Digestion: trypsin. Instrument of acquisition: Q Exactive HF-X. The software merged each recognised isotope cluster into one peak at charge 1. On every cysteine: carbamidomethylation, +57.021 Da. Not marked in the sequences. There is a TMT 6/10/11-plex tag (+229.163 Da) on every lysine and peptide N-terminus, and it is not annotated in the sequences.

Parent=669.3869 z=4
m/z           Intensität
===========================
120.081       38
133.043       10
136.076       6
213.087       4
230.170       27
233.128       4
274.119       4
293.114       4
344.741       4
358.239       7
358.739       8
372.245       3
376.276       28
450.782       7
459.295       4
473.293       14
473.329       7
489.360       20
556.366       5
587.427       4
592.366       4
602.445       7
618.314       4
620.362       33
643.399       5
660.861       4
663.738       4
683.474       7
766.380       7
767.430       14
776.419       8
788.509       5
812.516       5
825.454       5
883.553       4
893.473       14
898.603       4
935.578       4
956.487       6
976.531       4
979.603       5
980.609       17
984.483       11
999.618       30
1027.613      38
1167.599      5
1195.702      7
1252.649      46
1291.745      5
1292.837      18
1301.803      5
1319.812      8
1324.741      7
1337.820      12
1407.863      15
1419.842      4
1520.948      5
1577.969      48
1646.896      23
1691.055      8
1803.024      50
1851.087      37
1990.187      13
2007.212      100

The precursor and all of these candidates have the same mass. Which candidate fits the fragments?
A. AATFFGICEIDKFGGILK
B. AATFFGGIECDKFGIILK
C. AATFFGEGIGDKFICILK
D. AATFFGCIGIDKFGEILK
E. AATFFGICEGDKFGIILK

D

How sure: 99%
Fragment annotation: {"imm F": 120.08, "imm C(cam)": 133.04, "cleaved tag": 230.17, "b2": 372.25, "y1": 376.28, "b3": 473.29, "y2": 489.36, "a4": 592.37, "y3": 602.45, "b4": 620.36, "GIDK internal": 643.40, "b5": 767.43, "y5": 788.51, "y6": 935.58, "a7": 956.49, "b7": 984.48, "y7": 1292.84, "y8": 1407.86, "y9": 1520.95, "y10": 1577.97, "y11": 1691.06, "y12": 1851.09}